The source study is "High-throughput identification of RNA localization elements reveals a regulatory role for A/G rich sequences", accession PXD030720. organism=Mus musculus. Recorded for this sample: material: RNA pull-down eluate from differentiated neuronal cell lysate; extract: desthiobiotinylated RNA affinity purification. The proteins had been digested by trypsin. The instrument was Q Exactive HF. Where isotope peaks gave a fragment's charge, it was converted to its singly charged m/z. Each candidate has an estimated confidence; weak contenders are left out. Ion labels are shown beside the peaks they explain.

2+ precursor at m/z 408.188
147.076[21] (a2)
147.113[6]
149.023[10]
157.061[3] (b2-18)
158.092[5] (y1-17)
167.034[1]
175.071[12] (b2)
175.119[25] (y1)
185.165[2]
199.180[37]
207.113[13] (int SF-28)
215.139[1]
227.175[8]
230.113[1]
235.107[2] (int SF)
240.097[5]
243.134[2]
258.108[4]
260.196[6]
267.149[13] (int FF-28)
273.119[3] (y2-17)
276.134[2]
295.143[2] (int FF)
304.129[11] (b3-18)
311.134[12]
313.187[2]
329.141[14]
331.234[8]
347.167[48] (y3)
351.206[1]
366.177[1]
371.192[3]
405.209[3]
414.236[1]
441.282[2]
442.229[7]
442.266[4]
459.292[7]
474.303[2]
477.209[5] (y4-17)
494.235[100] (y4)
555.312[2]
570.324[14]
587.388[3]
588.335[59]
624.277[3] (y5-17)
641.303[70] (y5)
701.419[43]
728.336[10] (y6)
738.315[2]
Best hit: SSFFGDR
Certainty: very high
Modifications: none; Theoretical neutral mass: 814.3610 Da; Matched intensity: 56%; Cleavages seen: 5 of 6; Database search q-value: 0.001; From protein: ATP-dependent RNA helicase DDX3X (Ddx3x, Q62167); Protein's organism: Mus musculus; Neutral mass: 814.361 Da; Residues the ladder does not order: G5-D6